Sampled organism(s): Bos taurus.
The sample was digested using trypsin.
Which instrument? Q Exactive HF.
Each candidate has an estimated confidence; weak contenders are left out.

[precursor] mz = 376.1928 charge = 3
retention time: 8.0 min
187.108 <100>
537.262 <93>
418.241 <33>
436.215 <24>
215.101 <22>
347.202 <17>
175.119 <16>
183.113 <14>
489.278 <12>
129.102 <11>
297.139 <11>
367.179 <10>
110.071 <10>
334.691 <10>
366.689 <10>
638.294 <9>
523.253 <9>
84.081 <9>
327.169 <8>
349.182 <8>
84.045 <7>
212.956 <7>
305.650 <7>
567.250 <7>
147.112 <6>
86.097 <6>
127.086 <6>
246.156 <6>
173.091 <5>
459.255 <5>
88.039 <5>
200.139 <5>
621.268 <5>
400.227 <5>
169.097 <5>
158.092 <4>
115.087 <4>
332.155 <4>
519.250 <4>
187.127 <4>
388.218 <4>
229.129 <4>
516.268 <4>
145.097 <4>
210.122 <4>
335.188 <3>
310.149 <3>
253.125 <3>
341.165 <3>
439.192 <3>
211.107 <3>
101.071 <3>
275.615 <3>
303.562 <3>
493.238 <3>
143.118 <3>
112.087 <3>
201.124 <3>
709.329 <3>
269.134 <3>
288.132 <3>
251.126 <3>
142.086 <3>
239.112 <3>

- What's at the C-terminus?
  Arginine (R)

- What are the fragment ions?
  * 175.119 = y1
* 246.156 = y2
* 347.202 = y3
* 418.241 = y4
* 489.278 = y5
* 173.091 = b2
* 310.149 = b3
* 439.192 = b4
* 567.250 = b5
* 638.294 = b6
* 709.329 = b7
* 158.092 = y1-NH3
* 229.129 = y2-NH3
* 400.227 = y4-H2O
* 275.615 = b5-NH3 2+
* 621.268 = b6-NH3
* 145.097 = a2
* 84.045 = immonium E-H2O
* 101.071 = immonium Q
* 110.071 = immonium H
* 112.087 = immonium R-NH3

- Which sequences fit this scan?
  ATHEQAAATAR - 99%

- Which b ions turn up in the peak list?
  b2, b3, b4, b5, b6 and b7.

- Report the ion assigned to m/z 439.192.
  What appears at m/z 439.192 is b4, namely the first 4 residues (ATHE), charge 1+.

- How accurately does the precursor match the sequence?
  Taking 376.1915 as the calculated m/z, the error equals +3.4 ppm.

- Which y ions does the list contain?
  y1, y2, y3, y4 and y5.